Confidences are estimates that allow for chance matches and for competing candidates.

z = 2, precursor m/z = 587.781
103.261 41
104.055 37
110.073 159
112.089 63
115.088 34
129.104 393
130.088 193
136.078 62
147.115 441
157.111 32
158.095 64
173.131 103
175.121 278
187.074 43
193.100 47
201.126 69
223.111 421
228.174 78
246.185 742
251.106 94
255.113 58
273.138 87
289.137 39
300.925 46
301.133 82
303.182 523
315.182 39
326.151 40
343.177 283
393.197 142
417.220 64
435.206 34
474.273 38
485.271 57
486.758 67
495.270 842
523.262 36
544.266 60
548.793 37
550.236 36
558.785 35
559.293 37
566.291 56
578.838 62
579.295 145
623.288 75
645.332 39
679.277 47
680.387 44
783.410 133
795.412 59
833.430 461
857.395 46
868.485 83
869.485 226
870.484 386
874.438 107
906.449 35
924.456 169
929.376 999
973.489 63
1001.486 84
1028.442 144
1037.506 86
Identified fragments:
112.089  Imm-R-NH3
129.104  y1-H2O
130.088  y1-NH3
136.078  Imm-Y
147.115  y1
223.111  a2
228.174  y2-H2O
246.185  y2
251.106  b2
435.206  int. DRY
544.266  y8²⁺
550.236  int. DRYD
680.387  y5
795.412  y6
906.449  y7-H2O
924.456  y7
929.376  b7
1028.442  b8
Best hit: SYEDRYDVK (99%)
Elemental formula: C51H75N13O19
Monoisotopic mass: 1173.5302 Da
Intensity explained: 42%
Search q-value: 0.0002
From protein: AcrB/AcrD/AcrF family protein (CNY62_07945, A0A1D2LEQ3)
Organism: Brochothrix thermosphacta
Observed mass: 1173.547 Da
Further peaks fit a co-eluting peptide: ADRPITESMR [z=2] - y1 175.121, b2 187.074, b3 343.177, y3 393.197, y5 623.288, b7 783.410, y7 833.430, b9 1001.486

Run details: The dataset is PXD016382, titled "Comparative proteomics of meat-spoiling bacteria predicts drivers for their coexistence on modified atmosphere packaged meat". Sample conditions: material: bacterial cells; medium: meat simulation medium; time: exponential growth phase. The digesting enzyme was trypsin. MS instrument: Q Exactive HF-X | fragmentation: HCD.